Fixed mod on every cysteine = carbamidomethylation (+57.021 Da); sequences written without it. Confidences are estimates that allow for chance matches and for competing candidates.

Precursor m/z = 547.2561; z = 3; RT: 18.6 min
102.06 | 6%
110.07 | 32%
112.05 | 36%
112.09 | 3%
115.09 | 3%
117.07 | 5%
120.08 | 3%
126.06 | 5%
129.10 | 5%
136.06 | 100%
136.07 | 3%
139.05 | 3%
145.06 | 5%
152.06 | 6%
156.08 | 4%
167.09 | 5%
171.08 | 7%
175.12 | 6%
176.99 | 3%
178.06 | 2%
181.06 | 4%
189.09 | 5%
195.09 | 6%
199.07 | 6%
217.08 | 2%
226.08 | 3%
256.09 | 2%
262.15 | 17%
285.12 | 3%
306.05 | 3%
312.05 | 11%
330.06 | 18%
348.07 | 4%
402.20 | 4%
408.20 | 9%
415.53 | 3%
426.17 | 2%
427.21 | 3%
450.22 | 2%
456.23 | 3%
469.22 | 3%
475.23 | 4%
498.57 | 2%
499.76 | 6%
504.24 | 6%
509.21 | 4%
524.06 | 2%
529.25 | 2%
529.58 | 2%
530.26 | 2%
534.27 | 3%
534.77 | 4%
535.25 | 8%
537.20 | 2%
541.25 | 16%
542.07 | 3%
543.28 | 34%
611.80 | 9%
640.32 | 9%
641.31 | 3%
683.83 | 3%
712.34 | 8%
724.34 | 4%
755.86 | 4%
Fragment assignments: {"y1+ +R": 175.12, "y2+ +S": 262.15, "y9++": 499.76, "y10++ +S": 543.28, "y11++ +H": 611.80, "y12++ +G": 640.32, "y13++ +S": 683.83, "y14++ +G": 712.34, "y14+++": 475.23, "y15++ +S": 755.86, "y15+++": 504.24, "b2+ +ES": 217.08, "y4-NH3+": 530.26, "y10-H2O++": 534.27, "y10-NH3++": 534.77, "b2-H2O+": 199.07, "b3-H2O+": 256.09, "b6-H2O+": 537.20, "a1+": 102.06, "a2+": 189.09, "prec-H2O+++": 541.25, "imm. H": 110.07, "imm. R-NH3": 112.09}
Possible peptides:
- ESGSGHSSGLGHRESR (confidence 0.99)
Molecular formula: C63H102N26O26 | Monoisotopic mass: 1638.7459 Da | Error: +0.4 ppm | Backbone bonds with an ion: 9 of 15 | Observed mass: 1638.746 Da | Order taken from the database: S8-E14

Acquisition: Origin (species): Homo sapiens. Recorded for this sample: material: primary macrophages; treatment: influenza A virus infection (H3N2 Udorn); time: 6 h; extract: phosphopeptide enrichment (iron affinity); method: Q Exactive positive DDA top10 HCD, 110 min gradient. These are HCD spectra.